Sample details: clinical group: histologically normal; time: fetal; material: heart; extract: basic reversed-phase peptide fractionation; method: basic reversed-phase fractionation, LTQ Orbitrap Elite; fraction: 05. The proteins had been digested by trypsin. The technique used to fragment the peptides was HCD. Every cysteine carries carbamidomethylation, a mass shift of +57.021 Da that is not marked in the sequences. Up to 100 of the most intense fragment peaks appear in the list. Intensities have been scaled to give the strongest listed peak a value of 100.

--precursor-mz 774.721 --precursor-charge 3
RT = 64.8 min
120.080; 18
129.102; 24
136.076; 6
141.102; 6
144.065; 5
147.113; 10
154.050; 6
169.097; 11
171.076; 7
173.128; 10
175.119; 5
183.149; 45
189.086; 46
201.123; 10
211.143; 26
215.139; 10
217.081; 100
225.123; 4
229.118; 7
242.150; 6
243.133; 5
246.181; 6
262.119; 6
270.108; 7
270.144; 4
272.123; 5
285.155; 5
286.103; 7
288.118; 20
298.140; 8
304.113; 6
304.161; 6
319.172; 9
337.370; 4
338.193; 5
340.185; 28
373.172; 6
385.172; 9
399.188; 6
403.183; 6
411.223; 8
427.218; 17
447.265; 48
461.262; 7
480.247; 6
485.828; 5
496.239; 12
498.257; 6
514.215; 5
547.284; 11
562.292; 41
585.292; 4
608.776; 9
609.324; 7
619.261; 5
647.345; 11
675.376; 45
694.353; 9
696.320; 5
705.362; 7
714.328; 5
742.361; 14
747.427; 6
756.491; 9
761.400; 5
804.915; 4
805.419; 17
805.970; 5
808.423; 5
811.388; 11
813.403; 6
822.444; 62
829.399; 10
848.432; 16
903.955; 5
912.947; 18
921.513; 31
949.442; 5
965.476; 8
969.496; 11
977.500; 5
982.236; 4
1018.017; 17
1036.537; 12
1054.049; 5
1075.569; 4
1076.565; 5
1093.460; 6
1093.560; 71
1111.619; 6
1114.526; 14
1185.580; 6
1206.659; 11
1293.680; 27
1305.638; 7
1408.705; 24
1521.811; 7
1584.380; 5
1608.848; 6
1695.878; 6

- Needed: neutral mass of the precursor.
  2321.141 Da; that is (m/z − 1.00728) times 3.

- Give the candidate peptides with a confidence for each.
  SQ[Deamidated]APLESSLDSLGDVFLDSGRK, secure

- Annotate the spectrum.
  120.080 [immonium F] | 129.102 [y1-H2O] | 141.102 [int. AP-CO] | 147.113 [y1] | 169.097 [int. AP] | 173.128 [int. SL-CO] | 183.149 [int. PL-CO] | 189.086 [a2] | 201.123 [int. SL] | 211.143 [int. PL] | 215.139 [int. LE-CO] | 217.081 [b2] | 225.123 [int. LE-H2O] | 229.118 [int. LD] | 243.133 [int. LE] | 270.108 [b3-H2O] | 272.123 [int. GDV] | 286.103 [int. ESS-H2O] | 288.118 [b3] | 298.140 [int. Q[Deamidated]AP] | 304.113 [int. ESS] | 338.193 [y6++] | 340.185 [int. PLE] | 373.172 [int. DSLG] | 385.172 [b4] | 403.183 [int. SSLD] | 411.223 [int. Q[Deamidated]APL] | 427.218 [int. PLES] | 447.265 [y4] | 461.262 [y8++] | 480.247 [b5-H2O] | 498.257 [b5] | 547.284 [y10++] | 562.292 [y5] | 647.345 [y12++] | 675.376 [y6] | 696.320 [b7-H2O] | 714.328 [b7] | 761.400 [y14++] | 804.915 [y15++] | 805.419 [y7-NH3] | 822.444 [y7] | 848.432 [y16++] | 903.955 [y17-H2O++] | 912.947 [y17++] | 921.513 [y8] | 969.496 [y18++] | 1018.017 [y19++] | 1036.537 [y9] | 1075.569 [y10-H2O] | 1076.565 [y10-H2O 13C] | 1093.560 [y10] | 1206.659 [y11] | 1293.680 [y12] | 1408.705 [y13] | 1521.811 [y14] | 1608.848 [y15] | 1695.878 [y16]

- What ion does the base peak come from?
  The peak at m/z 217.081 is assigned to b2, which represents the first 2 residues (SQ), charge 1+.

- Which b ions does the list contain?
  b2, b3, b4, b5 and b7.

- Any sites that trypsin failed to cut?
  The sequence shows 1: after R21.